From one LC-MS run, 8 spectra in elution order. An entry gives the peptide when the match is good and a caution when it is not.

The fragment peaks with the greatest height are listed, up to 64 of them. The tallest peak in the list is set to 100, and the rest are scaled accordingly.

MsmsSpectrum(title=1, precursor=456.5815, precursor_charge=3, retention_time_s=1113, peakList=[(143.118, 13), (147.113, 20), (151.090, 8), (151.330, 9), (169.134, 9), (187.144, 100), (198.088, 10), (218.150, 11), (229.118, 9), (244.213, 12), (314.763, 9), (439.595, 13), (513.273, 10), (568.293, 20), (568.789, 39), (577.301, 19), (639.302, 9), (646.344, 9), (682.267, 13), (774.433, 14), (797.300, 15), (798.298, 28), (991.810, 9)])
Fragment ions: 187.144 is a2, 568.789 is y10-NH3++, 568.293 is y10-H2O++, 147.113 is y1, 577.301 is y10++, 774.433 is y7, 218.150 is y2, 513.273 is y9++, 229.118 is int(DI), 646.344 is y6
Match: TIQNHKDIEAAK (0.95)

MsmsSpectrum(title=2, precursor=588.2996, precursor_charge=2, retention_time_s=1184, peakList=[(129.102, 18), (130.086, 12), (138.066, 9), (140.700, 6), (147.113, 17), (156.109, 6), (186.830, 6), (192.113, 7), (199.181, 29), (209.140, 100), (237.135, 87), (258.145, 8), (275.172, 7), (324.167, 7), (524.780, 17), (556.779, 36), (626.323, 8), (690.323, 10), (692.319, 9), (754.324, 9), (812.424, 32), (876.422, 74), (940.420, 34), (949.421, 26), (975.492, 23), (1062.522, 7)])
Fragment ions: 199.181 is a2, 949.421 is y8, 129.102 is y1-H2O, 147.113 is y1, 130.086 is y1-NH3, 692.319 is y6, 258.145 is y2-NH3, 1062.522 is y9, 275.172 is y2
Match: IIEQSNTDQK (0.95)

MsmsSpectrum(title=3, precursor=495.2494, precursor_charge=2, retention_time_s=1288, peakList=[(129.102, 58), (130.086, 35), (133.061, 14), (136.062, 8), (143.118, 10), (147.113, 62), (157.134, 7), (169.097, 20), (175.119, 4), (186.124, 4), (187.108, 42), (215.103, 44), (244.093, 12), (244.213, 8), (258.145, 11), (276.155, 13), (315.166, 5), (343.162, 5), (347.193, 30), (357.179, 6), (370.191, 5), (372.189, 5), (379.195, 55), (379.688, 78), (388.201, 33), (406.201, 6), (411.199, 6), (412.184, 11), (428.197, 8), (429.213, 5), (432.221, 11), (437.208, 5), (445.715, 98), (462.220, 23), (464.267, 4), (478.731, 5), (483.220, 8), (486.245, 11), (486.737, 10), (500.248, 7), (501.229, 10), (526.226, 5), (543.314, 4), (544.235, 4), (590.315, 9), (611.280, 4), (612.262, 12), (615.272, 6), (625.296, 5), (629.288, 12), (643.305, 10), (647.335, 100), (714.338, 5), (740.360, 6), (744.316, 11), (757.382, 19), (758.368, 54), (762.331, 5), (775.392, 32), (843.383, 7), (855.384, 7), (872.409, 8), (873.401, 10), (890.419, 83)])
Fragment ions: 147.113 is y1, 129.102 is y1-H2O, 130.086 is y1-NH3, 744.316 is b6, 258.145 is b2, 486.245 is p-H2O++, 486.737 is p-NH3++, 501.229 is b4, 483.220 is b4-H2O, 843.383 is b7, 615.272 is b5, 714.338 is y6-H2O
Match: KEENNEVK (0.75) or other (0.25)

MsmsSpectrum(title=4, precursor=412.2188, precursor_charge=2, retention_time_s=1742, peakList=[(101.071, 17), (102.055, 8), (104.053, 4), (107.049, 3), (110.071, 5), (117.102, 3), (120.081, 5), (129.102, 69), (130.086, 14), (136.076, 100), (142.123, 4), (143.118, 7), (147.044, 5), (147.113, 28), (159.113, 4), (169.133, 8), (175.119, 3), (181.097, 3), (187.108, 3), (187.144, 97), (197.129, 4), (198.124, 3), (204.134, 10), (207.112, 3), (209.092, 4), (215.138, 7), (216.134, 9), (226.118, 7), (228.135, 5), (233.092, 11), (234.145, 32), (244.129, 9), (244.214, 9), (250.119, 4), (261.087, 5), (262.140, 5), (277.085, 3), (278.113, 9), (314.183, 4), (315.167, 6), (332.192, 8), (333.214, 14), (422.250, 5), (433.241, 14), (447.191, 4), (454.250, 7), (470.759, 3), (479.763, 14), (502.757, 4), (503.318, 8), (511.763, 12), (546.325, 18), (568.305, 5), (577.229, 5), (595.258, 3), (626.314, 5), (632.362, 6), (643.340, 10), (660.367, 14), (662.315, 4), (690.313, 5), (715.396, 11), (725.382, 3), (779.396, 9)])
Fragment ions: 136.076 is Imm-Y, 129.102 is y1-H2O, 147.113 is y1, 546.325 is y5, 101.071 is Imm-Q, 433.241 is y4, 130.086 is y1-NH3, 660.367 is y6, 204.134 is y2, 643.340 is y6-NH3, 278.113 is b2, 332.192 is y3, 315.167 is y3-NH3, 261.087 is b2-NH3, 250.119 is a2, 314.183 is y3-H2O, 187.108 is y2-NH3
Match: YNLTQGK (0.99)
Apparently also in the isolation window: TLDKM(ox)EGIVSK (3+), giving 215.138 is b2, 234.145 is y2, 333.214 is y3, 503.318 is y5, 632.362 is y6, 779.396 is y7

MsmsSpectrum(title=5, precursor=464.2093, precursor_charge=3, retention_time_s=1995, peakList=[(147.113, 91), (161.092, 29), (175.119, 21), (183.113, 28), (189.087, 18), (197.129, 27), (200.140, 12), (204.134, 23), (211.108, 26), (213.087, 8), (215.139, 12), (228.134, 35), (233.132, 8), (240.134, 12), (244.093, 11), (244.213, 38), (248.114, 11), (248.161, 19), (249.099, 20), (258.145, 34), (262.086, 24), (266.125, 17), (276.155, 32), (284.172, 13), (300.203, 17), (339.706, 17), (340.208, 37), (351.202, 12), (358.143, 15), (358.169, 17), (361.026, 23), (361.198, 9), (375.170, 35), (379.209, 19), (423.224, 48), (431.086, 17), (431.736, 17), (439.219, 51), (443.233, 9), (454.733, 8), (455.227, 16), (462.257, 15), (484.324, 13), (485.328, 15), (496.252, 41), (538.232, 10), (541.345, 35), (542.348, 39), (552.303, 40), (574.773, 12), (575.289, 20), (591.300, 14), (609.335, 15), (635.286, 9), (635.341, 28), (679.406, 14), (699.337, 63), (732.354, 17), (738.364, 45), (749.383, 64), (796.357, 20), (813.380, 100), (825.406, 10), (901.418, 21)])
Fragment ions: 147.113 is y1, 738.364 is y5, 901.418 is y6, 575.289 is y4, 284.172 is y2
Match: VGGEM(ox)YYYQHK (0.65) or other (0.35)
Apparently also in the isolation window: LNM(ox)LYEK (2+), giving 228.134 is b2, 276.155 is y2, 375.170 is b3, 439.219 is y3, 552.303 is y4, 699.337 is y5, 813.380 is y6

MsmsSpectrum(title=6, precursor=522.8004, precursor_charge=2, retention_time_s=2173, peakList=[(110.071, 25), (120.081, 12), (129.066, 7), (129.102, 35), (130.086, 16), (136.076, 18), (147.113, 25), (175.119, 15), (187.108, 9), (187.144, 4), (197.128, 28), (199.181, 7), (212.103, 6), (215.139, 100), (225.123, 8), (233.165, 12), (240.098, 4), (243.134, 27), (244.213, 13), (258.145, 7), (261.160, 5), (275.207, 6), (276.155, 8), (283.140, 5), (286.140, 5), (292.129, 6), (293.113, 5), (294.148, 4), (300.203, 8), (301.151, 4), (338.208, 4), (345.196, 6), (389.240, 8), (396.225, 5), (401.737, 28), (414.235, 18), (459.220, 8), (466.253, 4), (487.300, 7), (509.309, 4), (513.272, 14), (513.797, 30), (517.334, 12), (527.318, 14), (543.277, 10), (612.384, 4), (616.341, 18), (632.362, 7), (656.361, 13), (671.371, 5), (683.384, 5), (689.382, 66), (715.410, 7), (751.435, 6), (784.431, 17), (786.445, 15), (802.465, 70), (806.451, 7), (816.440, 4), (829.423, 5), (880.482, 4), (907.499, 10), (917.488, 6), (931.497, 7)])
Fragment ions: 215.139 is a2, 802.465 is y7, 689.382 is y6, 129.102 is y1-H2O, 513.797 is p-H2O++, 401.737 is y7++, 243.134 is b2, 147.113 is y1, 414.235 is int(LGDK), 130.086 is y1-NH3, 656.361 is b6, 517.334 is y4, 389.240 is y3, 225.123 is b2-H2O, 276.155 is y2, 632.362 is y5, 258.145 is y2-H2O, 345.196 is y6++, 751.435 is b7-H2O, 671.371 is y6-H2O, 286.140 is int(LGD), 301.151 is int(GDK), 338.208 is b3-H2O, 880.482 is b8-H2O
Match: EILGDKIEK (0.99)
Apparently also in the isolation window: QEAVEQLAR (2+), giving 175.119 is y1, 487.300 is y4, 616.341 is y5, 715.410 is y6, 786.445 is y7

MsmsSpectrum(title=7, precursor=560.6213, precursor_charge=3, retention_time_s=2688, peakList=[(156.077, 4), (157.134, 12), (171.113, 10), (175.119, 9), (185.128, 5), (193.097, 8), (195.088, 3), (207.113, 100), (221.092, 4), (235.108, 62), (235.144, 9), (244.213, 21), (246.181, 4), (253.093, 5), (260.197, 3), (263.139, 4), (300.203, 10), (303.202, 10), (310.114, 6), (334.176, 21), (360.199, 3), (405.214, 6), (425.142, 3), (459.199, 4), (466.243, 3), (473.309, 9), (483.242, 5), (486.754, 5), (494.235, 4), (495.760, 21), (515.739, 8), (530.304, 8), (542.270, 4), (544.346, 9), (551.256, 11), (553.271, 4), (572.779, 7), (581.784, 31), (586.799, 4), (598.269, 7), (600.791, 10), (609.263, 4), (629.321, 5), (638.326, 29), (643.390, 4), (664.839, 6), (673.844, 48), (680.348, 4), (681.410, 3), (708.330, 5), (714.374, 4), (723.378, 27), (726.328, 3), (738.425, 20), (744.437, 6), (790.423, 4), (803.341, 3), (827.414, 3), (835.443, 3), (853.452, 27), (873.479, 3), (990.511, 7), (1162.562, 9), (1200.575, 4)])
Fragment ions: nothing assigned
Match: no confident match

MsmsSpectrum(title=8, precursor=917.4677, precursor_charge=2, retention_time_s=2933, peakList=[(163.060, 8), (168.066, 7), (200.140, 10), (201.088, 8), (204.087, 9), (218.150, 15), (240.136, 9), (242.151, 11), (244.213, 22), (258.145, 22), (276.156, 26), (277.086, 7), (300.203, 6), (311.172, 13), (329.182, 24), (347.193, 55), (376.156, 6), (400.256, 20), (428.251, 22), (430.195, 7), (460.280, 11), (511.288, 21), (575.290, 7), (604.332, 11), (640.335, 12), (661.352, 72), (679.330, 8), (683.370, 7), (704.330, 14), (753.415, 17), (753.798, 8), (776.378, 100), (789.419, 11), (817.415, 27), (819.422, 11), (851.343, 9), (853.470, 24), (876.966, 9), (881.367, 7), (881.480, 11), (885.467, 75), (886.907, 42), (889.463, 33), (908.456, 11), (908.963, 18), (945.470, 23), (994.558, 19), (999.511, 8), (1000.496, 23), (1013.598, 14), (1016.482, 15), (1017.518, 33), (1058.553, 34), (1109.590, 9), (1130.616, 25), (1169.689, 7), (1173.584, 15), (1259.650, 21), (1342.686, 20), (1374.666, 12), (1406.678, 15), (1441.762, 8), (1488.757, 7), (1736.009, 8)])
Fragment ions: nothing assigned
Match: no peptide assigned

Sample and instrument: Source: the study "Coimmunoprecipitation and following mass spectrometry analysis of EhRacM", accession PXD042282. Sample from Entamoeba histolytica HM-1:IMSS. Experimental condition: strain: HM-1:IMSS; material: trophozoites; genotype: empty vector (pEhEx-HA mock); treatment: DSP crosslinking; medium: BIS medium; extract: anti-HA co-immunoprecipitation eluate. The peptides come from proteins digested with trypsin. The measurements were made on Orbitrap Fusion Lumos.